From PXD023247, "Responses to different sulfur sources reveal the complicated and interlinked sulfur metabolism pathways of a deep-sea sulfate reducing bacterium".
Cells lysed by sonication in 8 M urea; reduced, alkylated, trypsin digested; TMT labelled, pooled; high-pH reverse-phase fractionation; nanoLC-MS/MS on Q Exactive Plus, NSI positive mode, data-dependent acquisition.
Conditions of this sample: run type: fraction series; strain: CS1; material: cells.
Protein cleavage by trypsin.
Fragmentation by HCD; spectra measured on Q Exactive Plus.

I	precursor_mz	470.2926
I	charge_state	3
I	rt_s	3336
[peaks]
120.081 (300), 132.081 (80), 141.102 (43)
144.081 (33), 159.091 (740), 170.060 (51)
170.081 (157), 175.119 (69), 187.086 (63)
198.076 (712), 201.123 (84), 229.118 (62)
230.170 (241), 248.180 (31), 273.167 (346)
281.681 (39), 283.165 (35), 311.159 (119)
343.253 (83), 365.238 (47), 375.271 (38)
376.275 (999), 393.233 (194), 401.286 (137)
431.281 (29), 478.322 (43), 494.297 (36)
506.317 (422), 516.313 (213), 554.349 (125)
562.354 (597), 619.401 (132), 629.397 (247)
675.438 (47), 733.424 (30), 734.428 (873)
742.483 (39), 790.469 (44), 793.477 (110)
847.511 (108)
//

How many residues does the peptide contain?
Residue count: 7.

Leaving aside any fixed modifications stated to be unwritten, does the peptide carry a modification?
Yes. Present: a TMT 6/10/11-plex tag on the N-terminus and a TMT 6/10/11-plex tag on K7.

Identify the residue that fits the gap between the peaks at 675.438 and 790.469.
Observed 115.031, residue mass 115.027, matched to aspartate (D).

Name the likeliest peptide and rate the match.
(tmt)-YLIDLWK(tmt) (99%)

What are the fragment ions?
* 376.275 = y1
* 562.354 = y2
* 281.681 = y2^2
* 675.438 = y3
* 790.469 = y4
* 393.233 = b1
* 506.317 = b2
* 619.401 = b3
* 734.428 = b4
* 847.511 = b5
* 273.167 = y2-17^2
* 365.238 = a1
* 478.322 = a2
* 201.123 = internal ID-28
* 229.118 = internal ID
* 159.091 = Imm-W
* 230.170 = tag ion

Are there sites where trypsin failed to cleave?
The peptide contains none.

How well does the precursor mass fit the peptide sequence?
m/z (calc) = 470.2917; error = +2.0 ppm.